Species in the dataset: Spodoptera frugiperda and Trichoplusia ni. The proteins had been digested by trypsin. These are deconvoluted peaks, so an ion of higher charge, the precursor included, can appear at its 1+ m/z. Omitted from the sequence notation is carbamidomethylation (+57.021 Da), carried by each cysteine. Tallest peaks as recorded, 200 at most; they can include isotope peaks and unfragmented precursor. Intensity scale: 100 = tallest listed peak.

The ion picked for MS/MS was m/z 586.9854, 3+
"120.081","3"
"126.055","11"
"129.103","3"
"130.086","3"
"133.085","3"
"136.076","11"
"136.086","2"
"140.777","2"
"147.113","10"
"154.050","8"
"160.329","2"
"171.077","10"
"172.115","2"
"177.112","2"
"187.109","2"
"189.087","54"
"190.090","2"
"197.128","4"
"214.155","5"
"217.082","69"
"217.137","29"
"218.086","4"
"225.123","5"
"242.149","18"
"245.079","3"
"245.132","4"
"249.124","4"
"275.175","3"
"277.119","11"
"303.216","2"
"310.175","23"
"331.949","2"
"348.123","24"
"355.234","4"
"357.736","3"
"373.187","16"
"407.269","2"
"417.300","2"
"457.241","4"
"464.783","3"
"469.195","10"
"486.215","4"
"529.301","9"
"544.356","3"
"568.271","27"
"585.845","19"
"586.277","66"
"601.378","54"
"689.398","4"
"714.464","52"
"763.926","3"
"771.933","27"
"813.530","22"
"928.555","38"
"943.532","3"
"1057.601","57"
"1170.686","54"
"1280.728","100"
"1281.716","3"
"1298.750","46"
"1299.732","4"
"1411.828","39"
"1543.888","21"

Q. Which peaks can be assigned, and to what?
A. 147.113 (y(1) +K), 303.216 (y(2) +R), 544.356 (y(4) +QL), 601.378 (y(5) +G), 714.464 (y(6) +L), 357.736 (y(6)++), 813.530 (y(7) +V), 407.269 (y(7)++), 928.555 (y(8) +D), 464.783 (y(8)++), 1057.601 (y(9) +E), 529.301 (y(9)++), 1170.686 (y(10) +L), 1298.750 (y(11) +Q), 1411.828 (y(12) +I), 771.933 (y(13)++ +M), 217.082 (b(2) +SE), 348.123 (b(3) +M), 129.103 (y(1)-H2O), 130.086 (y(1)-NH3), 1280.728 (y(11)-H2O), 1281.716 (y(11)-NH3), 189.087 (a(2)), 214.155 (int. IQ-CO), 217.137 (int. MI-CO), 242.149 (int. IQ), 245.079 (int. ED), 245.132 (int. MI), 355.234 (int. IQL), 190.090 (a(2) isotope), 218.086 (b(2) isotope)

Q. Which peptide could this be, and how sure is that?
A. SEMIQLEDVLGQLRK
Confidence: almost certain